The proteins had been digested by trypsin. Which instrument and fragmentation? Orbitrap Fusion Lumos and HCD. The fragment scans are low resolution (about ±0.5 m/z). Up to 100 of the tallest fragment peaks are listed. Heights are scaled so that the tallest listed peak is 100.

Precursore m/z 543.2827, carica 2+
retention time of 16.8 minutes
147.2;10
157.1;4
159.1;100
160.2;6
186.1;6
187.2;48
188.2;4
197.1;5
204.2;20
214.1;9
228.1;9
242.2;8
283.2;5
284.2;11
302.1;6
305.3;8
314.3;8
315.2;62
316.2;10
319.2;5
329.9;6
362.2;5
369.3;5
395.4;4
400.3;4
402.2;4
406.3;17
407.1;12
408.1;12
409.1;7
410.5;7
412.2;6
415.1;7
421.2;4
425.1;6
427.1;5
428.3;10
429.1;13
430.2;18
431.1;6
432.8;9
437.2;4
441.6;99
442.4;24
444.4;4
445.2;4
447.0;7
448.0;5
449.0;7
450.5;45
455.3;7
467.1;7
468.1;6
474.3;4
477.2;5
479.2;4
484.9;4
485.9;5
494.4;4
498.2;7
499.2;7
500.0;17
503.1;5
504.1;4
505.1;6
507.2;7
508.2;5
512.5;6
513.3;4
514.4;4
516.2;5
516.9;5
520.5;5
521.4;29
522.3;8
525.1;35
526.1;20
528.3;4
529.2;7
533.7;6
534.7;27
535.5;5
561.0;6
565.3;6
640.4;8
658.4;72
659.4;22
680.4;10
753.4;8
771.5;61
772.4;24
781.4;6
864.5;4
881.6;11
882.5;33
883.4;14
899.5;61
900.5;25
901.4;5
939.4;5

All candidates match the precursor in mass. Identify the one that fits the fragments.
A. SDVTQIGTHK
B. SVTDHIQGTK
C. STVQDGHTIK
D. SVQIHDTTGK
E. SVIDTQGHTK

D, sequence SVQIHDTTGK. The matched b and y ions number 7 for A, 9 for B, 5 for C, 21 for D and 9 for E.

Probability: 0.99
Fragment assignments:
- a2, 159.1
- y6, 658.4
- b3, 315.2
- y7, 771.5
- y8, 899.5
- b2, 187.2
- y8^2, 450.5
- b8, 882.5
- y5, 521.4
- y8+i, 900.5
- y7+i, 772.4
- y6+i, 659.4
- y2, 204.2
- y4, 406.3
- y9^2, 500.0
- b8+i, 883.4
- b4, 428.3
- b6, 680.4
- y1, 147.2
- y5+i, 522.3
- y3, 305.3
- y6-H2O, 640.4
- b5, 565.3
- b7, 781.4
- y2-H2O, 186.1
- b9, 939.4
- b8-H2O, 864.5
- a4, 400.3